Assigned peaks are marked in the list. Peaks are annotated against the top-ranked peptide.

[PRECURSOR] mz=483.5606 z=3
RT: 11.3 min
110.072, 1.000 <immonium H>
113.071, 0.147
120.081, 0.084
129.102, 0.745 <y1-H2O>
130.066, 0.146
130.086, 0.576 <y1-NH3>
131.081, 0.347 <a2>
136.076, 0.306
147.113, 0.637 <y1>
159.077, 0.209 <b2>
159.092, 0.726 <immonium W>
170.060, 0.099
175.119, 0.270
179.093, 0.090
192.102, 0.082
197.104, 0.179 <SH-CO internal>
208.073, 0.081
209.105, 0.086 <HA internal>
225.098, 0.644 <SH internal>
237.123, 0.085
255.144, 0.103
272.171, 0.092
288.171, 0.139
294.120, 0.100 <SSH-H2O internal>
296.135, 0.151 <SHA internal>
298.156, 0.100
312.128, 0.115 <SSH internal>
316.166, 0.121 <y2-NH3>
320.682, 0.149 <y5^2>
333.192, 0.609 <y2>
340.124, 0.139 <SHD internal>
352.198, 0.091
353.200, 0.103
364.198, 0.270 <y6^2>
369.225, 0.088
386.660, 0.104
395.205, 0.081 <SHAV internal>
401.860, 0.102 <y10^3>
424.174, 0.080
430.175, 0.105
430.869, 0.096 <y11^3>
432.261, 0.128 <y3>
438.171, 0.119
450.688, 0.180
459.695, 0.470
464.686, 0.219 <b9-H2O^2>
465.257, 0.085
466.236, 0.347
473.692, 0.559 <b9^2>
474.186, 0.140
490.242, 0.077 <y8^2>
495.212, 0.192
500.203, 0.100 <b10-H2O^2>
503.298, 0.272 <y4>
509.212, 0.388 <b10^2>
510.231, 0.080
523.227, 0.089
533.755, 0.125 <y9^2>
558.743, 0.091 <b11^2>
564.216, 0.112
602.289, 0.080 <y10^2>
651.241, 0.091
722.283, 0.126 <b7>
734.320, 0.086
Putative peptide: ASSHSHDSHAVWK [confident]
PTMs: none
Molecular formula: C62H89N21O20
Calculated monoisotopic mass: 1447.6593 Da
Precursor error: +0.5 ppm
Explained intensity: 68%
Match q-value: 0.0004
Protein's organism: Caenorhabditis elegans
Termini: one end was not made by the enzyme

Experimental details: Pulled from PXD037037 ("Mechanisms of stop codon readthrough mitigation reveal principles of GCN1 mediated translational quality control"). The study covers Caenorhabditis elegans and Homo sapiens. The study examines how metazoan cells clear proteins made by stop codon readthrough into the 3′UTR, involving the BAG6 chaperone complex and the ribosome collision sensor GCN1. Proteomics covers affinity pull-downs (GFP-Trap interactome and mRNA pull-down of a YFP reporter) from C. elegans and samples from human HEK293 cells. Proteolysis: trypsin. Data were collected with HCD fragmentation on Q Exactive HF.